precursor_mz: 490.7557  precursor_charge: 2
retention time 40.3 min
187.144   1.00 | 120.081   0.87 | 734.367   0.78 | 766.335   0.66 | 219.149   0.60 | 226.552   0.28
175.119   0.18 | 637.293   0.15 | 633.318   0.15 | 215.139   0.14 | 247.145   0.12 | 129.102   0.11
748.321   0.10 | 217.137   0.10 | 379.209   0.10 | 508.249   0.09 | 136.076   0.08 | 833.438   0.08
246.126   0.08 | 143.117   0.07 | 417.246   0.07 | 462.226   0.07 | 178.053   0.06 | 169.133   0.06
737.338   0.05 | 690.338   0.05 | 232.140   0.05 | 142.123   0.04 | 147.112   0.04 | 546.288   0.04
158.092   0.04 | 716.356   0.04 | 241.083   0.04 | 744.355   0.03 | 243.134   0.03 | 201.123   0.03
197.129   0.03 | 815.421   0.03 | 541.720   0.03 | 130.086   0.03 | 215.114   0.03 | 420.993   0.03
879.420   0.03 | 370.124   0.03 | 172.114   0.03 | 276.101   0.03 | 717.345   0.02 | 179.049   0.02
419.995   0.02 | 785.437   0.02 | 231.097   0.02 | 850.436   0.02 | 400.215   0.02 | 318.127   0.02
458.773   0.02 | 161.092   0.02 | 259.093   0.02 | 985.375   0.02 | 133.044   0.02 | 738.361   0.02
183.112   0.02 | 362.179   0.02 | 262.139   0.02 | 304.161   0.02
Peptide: FVTSELER (prob. 0.99)
Modified residues: none | Intensity explained: 47% | Bonds covered: 7 of 7 | Protein: YitT family protein (CBS1_09680, A0ABX5QU90) | Protein positions: 219-226 | Organism: Fervidobacterium changbaicum | Observed mass: 979.497 Da
Annotation: y1 = 175.12, y2 = 304.16, y3 = 417.25, y4 = 546.29, y5 = 633.32, y6 = 734.37, y7 = 833.44, b2 = 247.15, y1-NH3 = 158.09, y3-NH3 = 400.22, y6-H2O = 716.36, y6-NH3 = 717.35, y7-H2O = 815.42, a2 = 219.15, int(VT-H2O) = 183.11, int(VT) = 201.12, int(EL-CO) = 215.14, int(EL) = 243.13, int(TSE) = 318.13, F immonium = 120.08

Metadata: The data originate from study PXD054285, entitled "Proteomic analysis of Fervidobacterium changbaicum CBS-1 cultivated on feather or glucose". The specimen is from Fervidobacterium changbaicum. Sample details: strain: CBS-1; genome: CP026721. The peptides come from proteins digested with trypsin. Instrument = Orbitrap Exploris 480.